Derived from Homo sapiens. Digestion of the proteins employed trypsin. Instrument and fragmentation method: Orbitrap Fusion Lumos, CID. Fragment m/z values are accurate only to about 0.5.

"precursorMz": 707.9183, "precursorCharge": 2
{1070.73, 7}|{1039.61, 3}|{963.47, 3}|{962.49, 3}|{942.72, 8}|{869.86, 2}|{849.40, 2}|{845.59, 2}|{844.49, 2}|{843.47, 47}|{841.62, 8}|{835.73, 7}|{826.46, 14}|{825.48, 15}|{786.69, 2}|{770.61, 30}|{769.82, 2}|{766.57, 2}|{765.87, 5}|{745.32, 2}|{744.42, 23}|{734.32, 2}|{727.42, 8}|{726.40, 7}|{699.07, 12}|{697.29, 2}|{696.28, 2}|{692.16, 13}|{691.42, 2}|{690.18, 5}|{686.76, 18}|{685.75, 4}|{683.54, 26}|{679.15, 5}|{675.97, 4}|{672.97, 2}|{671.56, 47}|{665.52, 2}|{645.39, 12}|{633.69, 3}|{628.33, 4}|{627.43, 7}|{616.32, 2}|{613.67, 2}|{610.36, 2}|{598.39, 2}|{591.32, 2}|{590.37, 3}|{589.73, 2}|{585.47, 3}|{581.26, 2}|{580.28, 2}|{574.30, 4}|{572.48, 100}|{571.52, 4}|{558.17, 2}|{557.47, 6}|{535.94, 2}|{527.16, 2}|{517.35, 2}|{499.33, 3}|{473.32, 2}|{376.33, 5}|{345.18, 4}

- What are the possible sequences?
  NMVQTAVVPVK[+229.1629] (0.99)

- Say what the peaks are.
  345.18 = b3, 376.33 = y1, 473.32 = b4, 535.94 = y8^2+, 572.48 = y3, 574.30 = b5, 585.47 = y9^2+, 627.43 = b6-H2O, 645.39 = b6, 671.56 = y4, 699.07 = prec-H2O^2+, 726.40 = b7-H2O, 727.42 = b7-NH3, 744.42 = b7, 745.32 = b7 13C, 770.61 = y5, 825.48 = b8-H2O, 841.62 = y6, 843.47 = b8, 844.49 = b8 13C, 942.72 = y7, 1039.61 = b10, 1070.73 = y8